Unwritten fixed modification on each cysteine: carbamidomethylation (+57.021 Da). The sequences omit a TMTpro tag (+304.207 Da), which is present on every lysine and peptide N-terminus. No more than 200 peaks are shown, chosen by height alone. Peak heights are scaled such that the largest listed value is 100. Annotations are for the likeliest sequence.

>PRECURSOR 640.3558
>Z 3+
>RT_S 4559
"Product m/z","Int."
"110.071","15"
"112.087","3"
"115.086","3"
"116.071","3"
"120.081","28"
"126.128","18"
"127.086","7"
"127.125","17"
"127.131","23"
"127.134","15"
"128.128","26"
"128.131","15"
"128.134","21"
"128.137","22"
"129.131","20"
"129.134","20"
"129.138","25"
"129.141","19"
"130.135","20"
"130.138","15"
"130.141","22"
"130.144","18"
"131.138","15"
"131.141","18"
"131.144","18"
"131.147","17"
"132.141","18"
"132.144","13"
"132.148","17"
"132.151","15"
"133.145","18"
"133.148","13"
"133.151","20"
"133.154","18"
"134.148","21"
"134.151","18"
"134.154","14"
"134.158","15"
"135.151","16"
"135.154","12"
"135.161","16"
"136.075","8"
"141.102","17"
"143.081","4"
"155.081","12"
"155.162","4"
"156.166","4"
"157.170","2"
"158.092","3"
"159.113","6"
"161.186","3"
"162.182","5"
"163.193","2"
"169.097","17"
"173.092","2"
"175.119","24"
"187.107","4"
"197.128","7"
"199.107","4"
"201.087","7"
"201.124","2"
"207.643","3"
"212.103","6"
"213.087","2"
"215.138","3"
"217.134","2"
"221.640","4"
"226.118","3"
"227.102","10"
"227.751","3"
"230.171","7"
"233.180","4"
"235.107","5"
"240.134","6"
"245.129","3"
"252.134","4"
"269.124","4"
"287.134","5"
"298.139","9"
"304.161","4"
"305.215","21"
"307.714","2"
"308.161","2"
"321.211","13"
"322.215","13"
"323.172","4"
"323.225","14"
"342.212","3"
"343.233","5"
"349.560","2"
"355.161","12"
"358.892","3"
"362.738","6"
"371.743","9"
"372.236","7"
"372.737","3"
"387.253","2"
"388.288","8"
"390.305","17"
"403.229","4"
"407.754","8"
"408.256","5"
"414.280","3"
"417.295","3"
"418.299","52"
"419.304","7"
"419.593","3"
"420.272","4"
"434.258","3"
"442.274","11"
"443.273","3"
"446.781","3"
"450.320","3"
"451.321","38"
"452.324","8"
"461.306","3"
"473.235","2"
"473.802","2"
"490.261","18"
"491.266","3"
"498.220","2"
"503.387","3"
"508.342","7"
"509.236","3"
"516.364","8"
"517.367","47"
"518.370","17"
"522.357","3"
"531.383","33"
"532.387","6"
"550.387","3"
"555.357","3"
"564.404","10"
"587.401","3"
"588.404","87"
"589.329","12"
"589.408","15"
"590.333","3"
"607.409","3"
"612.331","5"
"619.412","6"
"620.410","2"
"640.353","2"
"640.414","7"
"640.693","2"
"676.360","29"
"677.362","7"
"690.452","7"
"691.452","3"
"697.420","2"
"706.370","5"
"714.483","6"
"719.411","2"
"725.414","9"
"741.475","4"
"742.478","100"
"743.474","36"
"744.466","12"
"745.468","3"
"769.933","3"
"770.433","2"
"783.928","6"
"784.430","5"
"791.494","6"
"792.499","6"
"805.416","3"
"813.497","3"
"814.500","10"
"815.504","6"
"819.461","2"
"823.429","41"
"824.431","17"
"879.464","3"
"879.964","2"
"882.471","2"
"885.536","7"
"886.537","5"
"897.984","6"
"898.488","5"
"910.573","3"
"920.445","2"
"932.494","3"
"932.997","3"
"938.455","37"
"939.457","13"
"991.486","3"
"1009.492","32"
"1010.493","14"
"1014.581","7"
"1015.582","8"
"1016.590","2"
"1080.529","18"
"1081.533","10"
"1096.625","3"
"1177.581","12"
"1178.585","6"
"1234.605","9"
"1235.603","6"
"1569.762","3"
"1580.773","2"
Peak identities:
ion	m/z
y1	175.12
y2	304.16
y3	403.23
y4	490.26
y5	589.33
y6	676.36
y7	823.43
y8	938.46
y9	1009.49
y10	1080.53
y11	1177.58
y12	1234.61
b1	418.30
b2	531.38
b3	588.40
b5	742.48
b7	910.57
b9	1096.63
y1-NH3	158.09
y2-NH3	287.13
y4-NH3	473.24
y7-H2O	805.42
y8-H2O	920.45
y9-H2O	991.49
a1	390.31
a2	503.39
a5	714.48
p³⁺	640.35
internal AA-CO	115.09
internal GP-CO	127.09
internal PA-CO	141.10
internal AA	143.08
internal GP	155.08
internal SV-CO	159.11
internal PA	169.10
internal SV	187.11
internal GPG	212.10
internal GPA	226.12
internal FS	235.11
internal PAA	240.13
internal PGP	252.13
internal PGPA	323.17
internal PAAD	355.16
internal PGPAAD	509.24
R-NH3 immonium	112.09
F immonium	120.08
whole tag	305.22
reporter	126.13
reporter	127.13
reporter	127.13
reporter	127.13
reporter	128.13
reporter	128.13
reporter	128.13
reporter	128.14
reporter	129.13
reporter	129.13
reporter	129.14
reporter	129.14
reporter	130.14
reporter	130.14
reporter	130.14
reporter	130.14
reporter	131.14
reporter	131.14
reporter	131.14
reporter	131.15
reporter	132.14
reporter	132.14
reporter	132.15
reporter	132.15
reporter	133.15
reporter	133.15
reporter	133.15
reporter	133.15
reporter	134.15
reporter	134.15
reporter	134.15
reporter	134.16
reporter	135.15
reporter	135.15
reporter	135.16
b1 13C	419.30
y4 13C	491.27
b2 13C	532.39
b3 13C	589.41
y5 13C	590.33
y6 13C	677.36
b5 13C	743.47
y7 13C	824.43
y8 13C	939.46
y9 13C	1010.49
y10 13C	1081.53
y11 13C	1178.59
y12 13C	1235.60
Putative IDs: {"LLGPGPAADFSVSVER": "99%"}
Modifications: only the fixed ones | Error: -1.5 ppm | Share of listed intensity explained: 71% | Backbone bonds with an ion: 15 of 15 | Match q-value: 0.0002 | Protein: Alpha-N-acetylglucosaminidase (NAGLU, P54802) | Location: 39-54 | Protein's organism: Homo sapiens

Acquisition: The biological material was derived from Homo sapiens. Recorded for this sample: material: cells. Digested with trypsin. The data were collected using HCD fragmentation.